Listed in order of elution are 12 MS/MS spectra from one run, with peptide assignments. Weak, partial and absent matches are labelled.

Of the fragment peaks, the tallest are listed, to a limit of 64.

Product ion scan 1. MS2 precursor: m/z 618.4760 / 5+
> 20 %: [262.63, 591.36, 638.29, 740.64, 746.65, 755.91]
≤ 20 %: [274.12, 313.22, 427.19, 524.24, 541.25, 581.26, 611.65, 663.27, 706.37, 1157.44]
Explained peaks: 427.19 is y4 | 524.24 is y5 +P | 262.63 is y5++ | 581.26 is y6 +G | 638.29 is y7 +G | 1157.44 is b10 | 663.27 is b12++ +PA | 746.65 is b20+++ | 274.12 is a2
Matches:
1. DWDDDKHSGTPAAQDERPESPIGGPAAEH with an M+3 precursor, probability 0.90
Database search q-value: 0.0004; Neutral mass: 3087.344 Da (M+3 peak)

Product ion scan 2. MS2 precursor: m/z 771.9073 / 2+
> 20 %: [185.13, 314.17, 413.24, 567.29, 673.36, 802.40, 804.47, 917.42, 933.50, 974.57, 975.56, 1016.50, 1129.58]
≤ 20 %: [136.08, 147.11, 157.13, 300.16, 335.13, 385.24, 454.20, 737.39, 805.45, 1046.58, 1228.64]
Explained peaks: 673.36 is y6 | 802.40 is y7 +E | 917.42 is y8 +D | 1016.50 is y9 +V | 1129.58 is y10 +L | 1228.64 is y11 +V | 185.13 is b2 +LA | 314.17 is b3 +E | 413.24 is b4 +V | 157.13 is a2 | 385.24 is a4 | 300.16 is internal AEV
Matches:
1. LAEVLVDEGDNVIR with an M+1 precursor, probability 0.99
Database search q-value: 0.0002; Neutral mass: 1541.800 Da (M+1 peak)

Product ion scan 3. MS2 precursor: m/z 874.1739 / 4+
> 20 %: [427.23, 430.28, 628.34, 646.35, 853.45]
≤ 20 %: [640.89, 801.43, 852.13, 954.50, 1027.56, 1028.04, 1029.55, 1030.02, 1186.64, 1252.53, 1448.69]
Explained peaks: 628.34 is y6 | 853.45 is y9 +PGA | 427.23 is y9++ | 954.50 is y10 +T | 1252.53 is b13
Matches:
1. LVMSSSTTGEGSDITLSGDSSLVQNATPGAPAQNAK with an M+2 precursor, probability 0.50
2. LVMSSSTTGEGSDITLSGDSSLVQN(+0.98)ATPGAPAQNAK with an M+1 precursor, probability 0.05
A deamidated peptide is hard to tell from a heavier isotope of the unmodified one.
Neutral mass: 3492.666 Da (M+2 peak)

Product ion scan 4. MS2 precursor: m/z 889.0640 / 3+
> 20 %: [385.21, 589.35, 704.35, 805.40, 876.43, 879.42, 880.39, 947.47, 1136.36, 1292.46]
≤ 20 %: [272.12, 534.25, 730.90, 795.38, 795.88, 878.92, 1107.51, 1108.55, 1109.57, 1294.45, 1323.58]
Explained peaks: 534.25 is y4 | 704.35 is y6 +GL | 805.40 is y7 +T | 876.43 is y8 +A | 947.47 is y9 +A | 1107.51 is y10 +C(+57.02) | 1323.58 is y12 +DT | 880.39 is b7
Matches:
1. ELMQSYQYQGIDTC(+57.02)AATGLC(+57.02)AQR with an M+1 precursor, probability 0.85
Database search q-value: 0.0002; Neutral mass: 2664.170 Da (M+1 peak)

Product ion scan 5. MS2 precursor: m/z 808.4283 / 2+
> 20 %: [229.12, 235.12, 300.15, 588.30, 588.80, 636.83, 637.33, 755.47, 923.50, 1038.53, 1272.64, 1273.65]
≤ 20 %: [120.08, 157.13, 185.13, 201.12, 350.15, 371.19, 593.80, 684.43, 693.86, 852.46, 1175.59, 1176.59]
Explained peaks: 852.46 is y7 | 923.50 is y8 +A | 1038.53 is y9 +D | 1175.59 is y10 +H | 588.30 is y10++ | 1272.64 is y11 +P | 636.83 is y11++ | 229.12 is b2 +VE | 201.12 is a2 | 157.13 is internal IA-CO | 185.13 is internal IA | 235.12 is internal PH | 350.15 is internal PHD | 120.08 is F immonium | 588.80 is y10++ isotope | 637.33 is y11++ isotope | 1176.59 is y10 isotope | 1273.65 is y11 isotope
Matches:
1. VELPHDAAFFIAQR with an M+2 precursor, probability 0.90
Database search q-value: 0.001; Neutral mass: 1614.842 Da (M+2 peak)

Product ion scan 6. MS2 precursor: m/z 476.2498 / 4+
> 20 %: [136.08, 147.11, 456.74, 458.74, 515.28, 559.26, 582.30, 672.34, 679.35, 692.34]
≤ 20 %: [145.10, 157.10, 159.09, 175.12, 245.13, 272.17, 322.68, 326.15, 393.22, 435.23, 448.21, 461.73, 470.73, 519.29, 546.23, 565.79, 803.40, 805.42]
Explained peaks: 147.11 is y1 +K | 448.21 is y3 +WD | 692.34 is y5 +PF | 805.42 is y6 +L | 565.79 is y9++ +TSH | 582.30 is y14+++ | 157.10 is b2 +GV | 559.26 is b5 +MRD | 672.34 is b6 +I | 245.13 is internal PF | 326.15 is internal TSH | 435.23 is internal SHLP | 546.23 is internal PFWD | 159.09 is W immonium
Matches:
1. GVMRDIVTSHLPFWDK with an M+1 precursor, probability 0.99
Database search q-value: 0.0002; Neutral mass: 1900.970 Da (M+1 peak)

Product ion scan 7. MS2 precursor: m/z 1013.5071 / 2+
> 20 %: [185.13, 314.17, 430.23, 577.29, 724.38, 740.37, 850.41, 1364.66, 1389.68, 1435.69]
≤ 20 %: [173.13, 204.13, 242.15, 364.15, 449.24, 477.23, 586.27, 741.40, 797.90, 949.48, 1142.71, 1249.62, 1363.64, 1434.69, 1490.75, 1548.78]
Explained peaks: 204.13 is y2 +GK | 430.23 is y4 +PE | 577.29 is y5 +F | 850.41 is y7 +C(+57.02)I | 949.48 is y8 +V | 1363.64 is y12 | 1434.69 is y13 +A | 185.13 is b2 +IA | 314.17 is b3 +E | 477.23 is b4 +Y | 364.15 is internal AEY | 1364.66 is y12 isotope | 1435.69 is y13 isotope
Matches:
1. IAEYLADGELVC(+57.02)IFPEGK with an M+2 precursor, probability 0.99
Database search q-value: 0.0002; Neutral mass: 2025.000 Da (M+2 peak)

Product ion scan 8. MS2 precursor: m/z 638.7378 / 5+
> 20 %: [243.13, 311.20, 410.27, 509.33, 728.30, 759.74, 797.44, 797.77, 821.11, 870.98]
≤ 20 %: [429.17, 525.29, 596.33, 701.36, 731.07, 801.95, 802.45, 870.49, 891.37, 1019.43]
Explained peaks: 596.33 is y9++ | 801.95 is y13++ | 870.49 is y14++ +H | 759.74 is y19+++ | 797.44 is y20+++ +I | 821.11 is y21+++ +A | 243.13 is b2 +LE | 802.45 is y13++ isotope | 870.98 is y14++ isotope
Matches:
1. LEAGDEIAISALEHHANLLPWQQLAHRR with an M+1 precursor, probability 0.85
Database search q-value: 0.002; Neutral mass: 3188.653 Da (M+1 peak)

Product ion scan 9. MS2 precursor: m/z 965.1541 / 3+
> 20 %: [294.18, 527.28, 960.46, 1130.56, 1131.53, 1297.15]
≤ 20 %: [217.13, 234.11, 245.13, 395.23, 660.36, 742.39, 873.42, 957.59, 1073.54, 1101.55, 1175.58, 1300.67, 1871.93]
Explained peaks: 742.39 is y6 | 873.42 is y7 +M | 960.46 is y8 +S | 1073.54 is y9 +L | 1130.56 is y10 +G | 1300.67 is y12 +GL | 1871.93 is y18 | 1101.55 is y21++ +TTK | 1297.15 is y24++ +PFF
Matches:
1. AVEPFFTTKPMGQGTGLGLSMTYGFVR with an M+1 precursor, probability 0.90
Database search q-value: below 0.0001; Neutral mass: 2892.440 Da (M+1 peak)

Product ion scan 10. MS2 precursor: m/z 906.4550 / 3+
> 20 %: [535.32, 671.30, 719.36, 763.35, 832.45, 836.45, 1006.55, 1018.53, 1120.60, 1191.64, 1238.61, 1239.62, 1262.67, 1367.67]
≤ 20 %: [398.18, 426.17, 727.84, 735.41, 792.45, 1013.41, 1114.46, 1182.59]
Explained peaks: 535.32 is y4 | 735.41 is y6 +AE | 836.45 is y7 +T | 1006.55 is y9 +VA | 1120.60 is y10 +N | 1191.64 is y11 +A | 1262.67 is y12 +A | 792.45 is b7 | 671.30 is b11++ | 727.84 is b12++ +L | 763.35 is b13++ +A
Matches:
1. NDAHKLIEEC(+57.02)MLAANVATAEFLQK with an M+1 precursor, probability 0.90
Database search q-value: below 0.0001; Neutral mass: 2716.343 Da (M+1 peak)

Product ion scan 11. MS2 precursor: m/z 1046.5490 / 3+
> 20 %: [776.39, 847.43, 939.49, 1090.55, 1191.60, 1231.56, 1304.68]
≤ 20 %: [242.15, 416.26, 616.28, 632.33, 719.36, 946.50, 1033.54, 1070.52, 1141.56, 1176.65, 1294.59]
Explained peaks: 416.26 is y3 +QLR | 719.36 is y6 +STD | 776.39 is y7 +G | 847.43 is y8 +A | 946.50 is y9 +V | 1033.54 is y10 +S | 1090.55 is y11 +G | 1191.60 is y12 +T | 1304.68 is y13 +L | 242.15 is b2 +LQ | 632.33 is b5 +VQY | 1176.65 is b10
Matches:
1. LQVQYALFNVATEQQVLTGSVAGSTDQLR with an M+1 precursor, probability 0.90
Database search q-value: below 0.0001; Neutral mass: 3136.625 Da (M+1 peak)

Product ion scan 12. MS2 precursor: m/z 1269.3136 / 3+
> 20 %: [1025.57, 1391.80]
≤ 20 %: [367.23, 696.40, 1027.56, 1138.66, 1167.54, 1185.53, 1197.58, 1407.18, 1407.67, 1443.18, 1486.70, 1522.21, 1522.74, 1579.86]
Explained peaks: 1025.57 is y9 | 1138.66 is y10 +L | 1391.80 is y13 +PGV | 696.40 is y13++ | 1579.86 is y15 +GM | 1185.53 is b12 | 1167.54 is b12-H2O | 367.23 is internal PGVL
Matches:
1. IFSGSATTFGSEPNTQASLVDLGMPGVLPVLNEQAVR with an M+3 precursor, probability 0.25
2. IFSGSATTFGSEPNTQASLVDLGMPGVLPVLNQEAVR with an M+3 precursor, probability 0.25
3. IFSGSATTFGSEPN(+0.98)TQASLVDLGMPGVLPVLNEQAVR with an M+2 precursor, probability 0.05
Neutral mass: 3804.919 Da (M+3 peak)

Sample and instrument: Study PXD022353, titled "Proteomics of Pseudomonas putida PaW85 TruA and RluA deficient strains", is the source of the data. Sample source (organism): Pseudomonas putida KT2440. Proteolysis was carried out with trypsin. The data come from LTQ Orbitrap XL.